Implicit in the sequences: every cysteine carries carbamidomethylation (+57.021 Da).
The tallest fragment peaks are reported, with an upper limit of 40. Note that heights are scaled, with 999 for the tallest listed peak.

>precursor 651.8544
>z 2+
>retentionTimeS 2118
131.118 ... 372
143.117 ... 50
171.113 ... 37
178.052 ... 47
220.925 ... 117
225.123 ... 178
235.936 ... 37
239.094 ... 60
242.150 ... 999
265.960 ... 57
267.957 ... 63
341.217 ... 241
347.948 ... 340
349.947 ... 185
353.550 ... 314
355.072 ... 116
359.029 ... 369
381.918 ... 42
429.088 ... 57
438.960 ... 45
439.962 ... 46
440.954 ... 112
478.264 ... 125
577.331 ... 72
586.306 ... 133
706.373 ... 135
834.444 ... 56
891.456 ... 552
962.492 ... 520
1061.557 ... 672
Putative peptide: LQVAGQEVTTTR
Assignment confidence: 99%
PTMs: none
Monoisotopic mass: 1301.6939 Da
Cleavages seen: 7 of 11
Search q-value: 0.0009
Observed mass: 1301.694 Da
Residues whose order the peaks leave open: L1-Q2, T9-R12
Fragment annotation:
| m/z | ion |
|---|---|
| 242.150 | b2+ |
| 1061.557 | y10+ |
| 891.456 | y8+ |
| 962.492 | y9+ |
| 341.217 | b3+ |
| 225.123 | b2-NH3+ |
| 706.373 | y6+ |
| 586.306 | y11-H2O++ |
| 478.264 | y4+ |
| 577.331 | y5+ |
| 834.444 | y7+ |
| 143.117 | int VA-CO |
| 171.113 | int VA |

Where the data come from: Virions purified by sucrose gradient, lysed in 0.5% SDS at 65°C, TCA precipitated, reduced with DTT, alkylated with iodoacetamide, trypsin digested; nanoLC-MS/MS on EASY-nLC 1200 with Q Exactive Plus, Mascot search. The sample: organism: Medusavirus; material: purified virus particles; extract: whole virion proteins, tryptic digest; genome: AP018495. Peptides were generated by digestion with trypsin. The instrument in this experiment was Q Exactive Plus.